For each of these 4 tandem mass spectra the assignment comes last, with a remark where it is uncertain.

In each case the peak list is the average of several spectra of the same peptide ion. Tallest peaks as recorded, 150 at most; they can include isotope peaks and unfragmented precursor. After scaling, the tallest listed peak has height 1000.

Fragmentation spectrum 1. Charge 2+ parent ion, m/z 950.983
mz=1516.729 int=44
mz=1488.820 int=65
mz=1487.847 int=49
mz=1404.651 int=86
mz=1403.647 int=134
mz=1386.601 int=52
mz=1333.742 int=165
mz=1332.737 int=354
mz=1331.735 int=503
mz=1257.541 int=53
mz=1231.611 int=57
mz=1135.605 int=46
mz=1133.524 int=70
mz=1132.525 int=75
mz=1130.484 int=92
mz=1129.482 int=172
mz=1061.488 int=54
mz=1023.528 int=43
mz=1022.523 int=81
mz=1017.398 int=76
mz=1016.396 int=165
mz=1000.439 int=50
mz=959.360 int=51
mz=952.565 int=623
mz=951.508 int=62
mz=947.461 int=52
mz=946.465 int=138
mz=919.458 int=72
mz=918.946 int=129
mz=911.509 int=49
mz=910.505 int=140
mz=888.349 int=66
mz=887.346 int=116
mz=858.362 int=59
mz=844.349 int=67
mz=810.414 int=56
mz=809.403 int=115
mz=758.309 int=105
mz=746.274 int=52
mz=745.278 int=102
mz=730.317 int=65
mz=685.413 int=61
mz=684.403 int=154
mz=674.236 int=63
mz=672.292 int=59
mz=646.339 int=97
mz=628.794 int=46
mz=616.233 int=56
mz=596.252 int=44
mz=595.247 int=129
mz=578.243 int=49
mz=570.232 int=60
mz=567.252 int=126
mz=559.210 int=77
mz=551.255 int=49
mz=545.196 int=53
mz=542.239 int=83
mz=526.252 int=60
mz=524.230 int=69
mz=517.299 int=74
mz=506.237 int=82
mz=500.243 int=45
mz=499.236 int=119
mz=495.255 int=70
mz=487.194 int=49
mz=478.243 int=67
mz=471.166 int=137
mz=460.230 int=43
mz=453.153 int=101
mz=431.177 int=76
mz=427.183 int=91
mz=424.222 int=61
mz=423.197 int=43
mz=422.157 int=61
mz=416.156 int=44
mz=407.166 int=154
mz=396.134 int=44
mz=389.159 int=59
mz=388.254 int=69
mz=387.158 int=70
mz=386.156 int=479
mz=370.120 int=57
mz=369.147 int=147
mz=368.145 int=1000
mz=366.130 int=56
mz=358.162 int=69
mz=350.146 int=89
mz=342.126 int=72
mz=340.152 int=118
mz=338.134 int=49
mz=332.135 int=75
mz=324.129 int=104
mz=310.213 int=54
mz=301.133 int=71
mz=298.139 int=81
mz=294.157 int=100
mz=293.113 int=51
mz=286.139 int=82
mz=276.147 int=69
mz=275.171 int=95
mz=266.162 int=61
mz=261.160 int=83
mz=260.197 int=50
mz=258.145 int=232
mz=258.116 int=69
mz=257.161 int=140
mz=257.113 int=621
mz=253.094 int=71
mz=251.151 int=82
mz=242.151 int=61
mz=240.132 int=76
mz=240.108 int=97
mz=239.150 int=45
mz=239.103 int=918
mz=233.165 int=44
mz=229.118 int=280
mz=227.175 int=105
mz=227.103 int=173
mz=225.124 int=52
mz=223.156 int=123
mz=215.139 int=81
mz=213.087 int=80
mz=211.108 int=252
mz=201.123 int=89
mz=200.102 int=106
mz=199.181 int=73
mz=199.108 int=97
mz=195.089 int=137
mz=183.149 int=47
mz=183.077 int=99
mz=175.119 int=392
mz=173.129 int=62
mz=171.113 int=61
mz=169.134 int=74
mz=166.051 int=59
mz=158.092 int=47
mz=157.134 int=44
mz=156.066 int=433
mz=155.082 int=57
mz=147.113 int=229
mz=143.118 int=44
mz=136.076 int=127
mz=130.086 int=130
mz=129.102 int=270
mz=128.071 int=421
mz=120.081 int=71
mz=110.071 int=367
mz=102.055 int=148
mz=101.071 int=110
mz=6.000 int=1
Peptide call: EM(ox)HGVPVIYLSQLNER
How sure: 85%
Elemental formula: C83H133N23O26S
Stretches of unproven order: E1-H3, P6-V7, Y9-E15
Ions assigned: immonium Q = 101.07, a1 = 102.06, immonium H = 110.07, immonium Y = 136.08, y1-NH3 = 158.09, y1 = 175.12, b2-CH4SO = 213.09, b3-CH4SO = 350.15, a3 = 386.16, a3 M+1 = 387.16, b3-H2O = 396.13, b4-CH4SO = 407.17, b4-H2O = 453.15, b4 = 471.17, b5-CH4SO = 506.24, a5 = 542.24, b5 = 570.23, y8 = 1022.52, y8 M+1 = 1023.53, y9 = 1135.61, y11 = 1331.74, y11 M+1 = 1332.74, y11 M+2 = 1333.74, y13 = 1487.85

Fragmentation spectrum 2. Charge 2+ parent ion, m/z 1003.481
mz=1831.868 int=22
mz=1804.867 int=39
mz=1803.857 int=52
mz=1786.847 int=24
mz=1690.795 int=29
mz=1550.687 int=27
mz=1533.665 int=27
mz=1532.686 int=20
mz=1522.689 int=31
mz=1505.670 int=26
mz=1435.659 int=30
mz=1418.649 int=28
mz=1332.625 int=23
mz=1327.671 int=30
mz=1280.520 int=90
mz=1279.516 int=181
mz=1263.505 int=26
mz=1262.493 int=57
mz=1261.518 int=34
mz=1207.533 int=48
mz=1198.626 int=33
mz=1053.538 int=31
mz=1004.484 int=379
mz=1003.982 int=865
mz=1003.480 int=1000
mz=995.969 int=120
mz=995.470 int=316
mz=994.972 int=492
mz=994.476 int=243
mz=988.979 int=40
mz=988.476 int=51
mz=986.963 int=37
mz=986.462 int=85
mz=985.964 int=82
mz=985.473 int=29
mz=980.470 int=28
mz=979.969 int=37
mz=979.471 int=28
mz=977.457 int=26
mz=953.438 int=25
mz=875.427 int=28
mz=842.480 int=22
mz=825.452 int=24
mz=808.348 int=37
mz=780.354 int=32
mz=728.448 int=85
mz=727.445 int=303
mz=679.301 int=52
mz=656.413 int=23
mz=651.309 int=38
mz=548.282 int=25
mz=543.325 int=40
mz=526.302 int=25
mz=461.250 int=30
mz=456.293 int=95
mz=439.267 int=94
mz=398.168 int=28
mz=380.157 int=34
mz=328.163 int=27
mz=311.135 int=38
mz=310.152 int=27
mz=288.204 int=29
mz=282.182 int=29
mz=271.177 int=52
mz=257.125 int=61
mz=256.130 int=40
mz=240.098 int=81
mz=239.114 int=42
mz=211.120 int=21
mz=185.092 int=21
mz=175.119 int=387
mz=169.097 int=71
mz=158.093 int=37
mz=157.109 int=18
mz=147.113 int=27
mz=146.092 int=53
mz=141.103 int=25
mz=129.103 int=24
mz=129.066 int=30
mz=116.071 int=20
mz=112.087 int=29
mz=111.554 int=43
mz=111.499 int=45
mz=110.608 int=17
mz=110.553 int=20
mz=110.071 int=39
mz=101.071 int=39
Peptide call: QQASLEEQNNDALSPAIR + a sodium ion in place of a proton (+21.982 Da) (site open)
How sure: 99%
Ions assigned: a1 = 101.07, immonium R-NH3 = 112.09, int(PA-CO) = 141.10, y1-H2O = 157.11, y1-NH3 = 158.09, int(PA) = 169.10, y1 = 175.12, int(SP) = 185.09, b2-H2O = 239.11, b2-NH3 = 240.10, int(SPA) = 256.13, b2 = 257.13, y2-NH3 = 271.18, int(PAI) = 282.18, y2 = 288.20, b3-H2O = 310.15, b3-NH3 = 311.14, b3 = 328.16, b4-NH3 = 398.17, y4-NH3 = 439.27, y4 = 456.29, y5-NH3 = 526.30, y5 = 543.33, a6 = 651.31, y6 = 656.41, b6 = 679.30, y7 = 727.45, y7 M+1 = 728.45, a7 = 780.35, b7 = 808.35, y8-NH3 = 825.45, y8 = 842.48, y16^2 = 875.43, precursor-H2O^2 = 994.48, precursor-NH3^2 = 994.97, precursor-NH3^2 M+1 = 995.47, precursor-NH3^2 M+2 = 995.97, precursor^2 = 1003.48, precursor^2 M+1 = 1003.98, precursor^2 M+2 = 1004.48, y10-NH3 = 1053.54, y11 = 1198.63, b11-H2O = 1261.52, b11-NH3 = 1262.49, b11-NH3 M+1 = 1263.51, b11 = 1279.52, b11 M+1 = 1280.52, y12 = 1327.67, a14 = 1522.69, b14-H2O = 1532.69, b14-NH3 = 1533.67, b14 = 1550.69, a17 = 1803.86, a17 M+1 = 1804.87, b17 = 1831.87

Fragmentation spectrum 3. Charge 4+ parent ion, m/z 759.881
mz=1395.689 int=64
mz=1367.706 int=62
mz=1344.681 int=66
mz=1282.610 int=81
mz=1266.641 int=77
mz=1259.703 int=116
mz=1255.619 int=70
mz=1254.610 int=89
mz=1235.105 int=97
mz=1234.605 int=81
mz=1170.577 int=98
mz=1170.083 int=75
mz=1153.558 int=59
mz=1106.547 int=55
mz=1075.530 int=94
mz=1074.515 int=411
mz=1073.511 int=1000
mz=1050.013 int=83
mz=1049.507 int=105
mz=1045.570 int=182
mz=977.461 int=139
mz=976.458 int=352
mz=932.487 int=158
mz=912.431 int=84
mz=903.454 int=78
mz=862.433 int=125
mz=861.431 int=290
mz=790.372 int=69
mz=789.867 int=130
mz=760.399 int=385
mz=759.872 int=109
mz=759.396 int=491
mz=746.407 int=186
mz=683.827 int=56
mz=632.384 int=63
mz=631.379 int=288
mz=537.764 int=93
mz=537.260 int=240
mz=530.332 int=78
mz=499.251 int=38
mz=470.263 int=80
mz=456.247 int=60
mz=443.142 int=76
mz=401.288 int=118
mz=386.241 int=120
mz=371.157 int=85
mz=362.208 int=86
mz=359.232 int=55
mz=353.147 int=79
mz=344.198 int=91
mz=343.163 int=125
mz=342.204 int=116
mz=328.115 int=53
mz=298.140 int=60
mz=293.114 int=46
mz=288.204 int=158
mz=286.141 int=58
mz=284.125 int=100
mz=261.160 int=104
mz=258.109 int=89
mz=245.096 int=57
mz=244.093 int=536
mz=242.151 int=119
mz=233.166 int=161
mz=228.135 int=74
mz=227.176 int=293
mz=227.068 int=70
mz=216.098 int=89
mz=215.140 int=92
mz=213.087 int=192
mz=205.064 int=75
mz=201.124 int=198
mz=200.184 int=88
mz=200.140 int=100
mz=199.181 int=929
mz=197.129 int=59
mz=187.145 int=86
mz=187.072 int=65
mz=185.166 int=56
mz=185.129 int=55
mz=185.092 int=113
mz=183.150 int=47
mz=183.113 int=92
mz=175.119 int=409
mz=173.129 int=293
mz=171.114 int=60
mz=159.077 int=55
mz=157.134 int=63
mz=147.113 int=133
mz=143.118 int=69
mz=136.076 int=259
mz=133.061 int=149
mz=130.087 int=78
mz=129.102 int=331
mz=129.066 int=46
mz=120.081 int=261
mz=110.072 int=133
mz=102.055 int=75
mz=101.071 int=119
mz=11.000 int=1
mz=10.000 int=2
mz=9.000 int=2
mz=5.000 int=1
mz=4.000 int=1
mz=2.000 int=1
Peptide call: LIDQVEGALYEVKPDASIPDDDTELLR, carrying a sodium ion in place of a proton (+21.982 Da) at an undetermined site
How sure: 99%
Ions assigned: immonium Q = 101.07, immonium E = 102.06, int(GA) = 129.07, immonium Y = 136.08, int(AL-CO) = 157.13, int(AS) = 159.08, int(SI-CO) = 173.13, y1 = 175.12, int(SI-H2O) = 183.11, int(PD-CO) = 185.09, int(AL) = 185.13, int(EG) = 187.07, a2 = 199.18, int(QV-CO) = 200.14, a2 M+1 = 200.18, int(SI) = 201.12, int(PD) = 213.09, int(DQ-CO) = 216.10, b2 = 227.18, int(QV) = 228.14, int(GAL) = 242.15, int(DQ) = 244.09, int(DQ) M+1 = 245.10, int(EGA) = 258.11, int(VEG) = 286.14, y2 = 288.20, int(YE) = 293.11, int(PDD) = 328.12, b3 = 342.20, int(DQV) = 343.16, y3 = 401.29, int(PDDD) = 443.14, int(IDQV) = 456.25, b4 = 470.26, y4 = 530.33, y9^2 = 537.26, y9^2 M+1 = 537.76, y5 = 631.38, y5 M+1 = 632.38, y6 = 746.41, precursor^4 = 759.87, y14^2 = 789.87, y14^2 M+1 = 790.37, y7 = 861.43, y7 M+1 = 862.43, y16^2 = 903.45, y8 = 976.46, y8 M+1 = 977.46, y18^2 = 1049.51, y18^2 M+1 = 1050.01, y9 = 1073.51, y9 M+1 = 1074.52, y9 M+2 = 1075.53, y21^2 = 1170.08, y21^2 M+1 = 1170.58, y22^2 = 1234.61, y22^2 M+1 = 1235.11, y12 = 1344.68

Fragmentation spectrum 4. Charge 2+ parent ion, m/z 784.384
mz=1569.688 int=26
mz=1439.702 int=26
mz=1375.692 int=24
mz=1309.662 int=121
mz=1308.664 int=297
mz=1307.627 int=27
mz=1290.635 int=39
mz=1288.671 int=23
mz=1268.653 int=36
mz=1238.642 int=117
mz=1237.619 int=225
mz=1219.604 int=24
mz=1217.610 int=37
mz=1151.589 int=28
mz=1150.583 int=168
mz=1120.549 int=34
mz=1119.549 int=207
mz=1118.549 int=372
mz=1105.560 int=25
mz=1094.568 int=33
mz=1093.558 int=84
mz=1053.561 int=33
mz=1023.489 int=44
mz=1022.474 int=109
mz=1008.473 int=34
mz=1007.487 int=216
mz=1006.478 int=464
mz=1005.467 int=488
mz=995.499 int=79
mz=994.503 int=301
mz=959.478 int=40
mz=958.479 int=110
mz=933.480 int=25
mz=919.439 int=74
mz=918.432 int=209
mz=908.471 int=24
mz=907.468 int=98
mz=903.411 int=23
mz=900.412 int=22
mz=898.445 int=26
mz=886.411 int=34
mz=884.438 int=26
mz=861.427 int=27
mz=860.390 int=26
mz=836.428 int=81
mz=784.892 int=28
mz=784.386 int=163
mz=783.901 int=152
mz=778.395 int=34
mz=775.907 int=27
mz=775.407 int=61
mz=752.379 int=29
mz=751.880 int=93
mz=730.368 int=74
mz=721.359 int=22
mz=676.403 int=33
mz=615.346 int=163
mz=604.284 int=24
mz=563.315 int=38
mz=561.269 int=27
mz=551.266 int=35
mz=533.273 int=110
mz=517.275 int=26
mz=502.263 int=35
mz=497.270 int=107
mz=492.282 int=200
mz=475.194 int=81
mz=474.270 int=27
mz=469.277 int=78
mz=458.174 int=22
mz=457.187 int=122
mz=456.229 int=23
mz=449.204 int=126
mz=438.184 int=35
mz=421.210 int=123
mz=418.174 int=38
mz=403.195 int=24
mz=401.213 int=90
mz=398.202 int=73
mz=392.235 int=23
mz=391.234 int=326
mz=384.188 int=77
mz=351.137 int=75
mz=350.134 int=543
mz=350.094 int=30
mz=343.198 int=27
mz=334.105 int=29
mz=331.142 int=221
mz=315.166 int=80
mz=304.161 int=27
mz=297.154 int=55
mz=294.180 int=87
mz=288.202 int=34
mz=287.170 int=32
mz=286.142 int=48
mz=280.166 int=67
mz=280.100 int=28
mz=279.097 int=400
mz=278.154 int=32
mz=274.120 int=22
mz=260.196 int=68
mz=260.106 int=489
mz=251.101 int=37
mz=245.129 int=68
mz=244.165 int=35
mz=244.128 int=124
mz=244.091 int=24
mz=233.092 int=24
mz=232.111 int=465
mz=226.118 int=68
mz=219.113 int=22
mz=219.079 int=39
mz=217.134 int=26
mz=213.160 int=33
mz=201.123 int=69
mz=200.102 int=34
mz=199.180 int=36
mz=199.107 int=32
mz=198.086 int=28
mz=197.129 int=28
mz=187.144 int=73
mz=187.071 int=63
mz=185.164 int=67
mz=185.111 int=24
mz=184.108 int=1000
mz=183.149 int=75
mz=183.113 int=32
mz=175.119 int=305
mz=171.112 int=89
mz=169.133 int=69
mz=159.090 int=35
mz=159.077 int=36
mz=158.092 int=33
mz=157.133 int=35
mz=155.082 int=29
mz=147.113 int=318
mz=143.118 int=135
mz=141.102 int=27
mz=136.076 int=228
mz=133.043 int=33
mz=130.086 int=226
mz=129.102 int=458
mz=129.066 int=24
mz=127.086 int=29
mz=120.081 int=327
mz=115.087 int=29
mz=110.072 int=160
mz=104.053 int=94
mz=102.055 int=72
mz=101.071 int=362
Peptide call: AM(cam)ASGVSAC(cam)LATPFK
How sure: 50%
Runners-up: (cam)-AMASGVSAC(cam)LATPFK (45%)
Ions assigned (top candidate): immonium M = 104.05, immonium F = 120.08, y1-H2O = 129.10, y1-NH3 = 130.09, immonium C(cam) = 133.04, y1 = 147.11, int(SGV-H2O) = 226.12, a2 = 232.11, int(SGV) = 244.13, b2 = 260.11, y2 = 294.18, int(ASGV) = 315.17, b3 = 331.14, y3 = 391.23, y3 M+1 = 392.24, b4 = 418.17, b5-H2O = 457.19, y4-H2O = 474.27, b5 = 475.19, y4 = 492.28, y5 = 563.32, y6 = 676.40, precursor^2 = 784.39, precursor^2 M+1 = 784.89, y7 = 836.43, y8 = 907.47, y8 M+1 = 908.47, y9 = 994.50, y9 M+1 = 995.50, b10 = 1005.47, b10 M+1 = 1006.48, b10 M+2 = 1007.49, b10 M+3 = 1008.47, y10 = 1093.56, y10 M+1 = 1094.57, y11 = 1150.58, y11 M+1 = 1151.59, y12-H2O = 1219.60, y12 = 1237.62, y12 M+1 = 1238.64, y13-H2O = 1290.64, y13 = 1308.66, y13 M+1 = 1309.66

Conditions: Organism(s): Escherichia coli. Frag. method: HCD.